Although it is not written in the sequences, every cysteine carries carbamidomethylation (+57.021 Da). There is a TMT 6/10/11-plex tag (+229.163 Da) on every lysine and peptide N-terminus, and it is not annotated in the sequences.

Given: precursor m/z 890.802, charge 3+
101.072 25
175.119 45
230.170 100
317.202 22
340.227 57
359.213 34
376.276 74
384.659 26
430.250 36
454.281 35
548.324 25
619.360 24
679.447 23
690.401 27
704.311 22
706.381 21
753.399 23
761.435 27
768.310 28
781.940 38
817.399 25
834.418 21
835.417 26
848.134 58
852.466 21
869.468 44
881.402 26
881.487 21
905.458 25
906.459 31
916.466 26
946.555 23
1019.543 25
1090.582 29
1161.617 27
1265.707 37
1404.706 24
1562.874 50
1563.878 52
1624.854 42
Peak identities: whole tag 230.170, y3^2 340.227, y12 M+1 1563.878, y12 1562.874, y1 175.119, prec-64^3 869.468, y12^2 781.940, y9 1265.707, y5^2 454.281, b4 768.310, b5 881.402, b6-64 916.466, b5-64 817.399, Imm-Q 101.072, y3 679.447, a1 317.202, b4-64 704.311
Putative peptide: DM(ox)M(ox)ELVQPSISGVDLDKFR
Estimated confidence: 90%
PTMs: oxidation on M2 and oxidation on M3; Elemental formula: C110[13C]8H194N26[15N]2O37S2; Calculated monoisotopic mass: 2669.3810 Da; Bonds covered: 7 of 18; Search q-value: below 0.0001; Protein's organism: Rattus norvegicus; Order not shown by the fragments: D1-E4, V6-Q7, P8-I10, S11-D14, L15-D16, K17-F18

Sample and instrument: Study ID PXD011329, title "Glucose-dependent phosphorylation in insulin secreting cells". The sample was prepared from Rattus norvegicus. Sample conditions: strain: INS-1E; material: cell lysate; medium: Krebs-Ringer bicarbonate HEPES buffer; multiplexed conditions: high glucose 16.7 mM and low glucose 2.5 mM at 5, 30 and 60 min. Digest: trypsin. The instrument was LTQ Orbitrap Elite.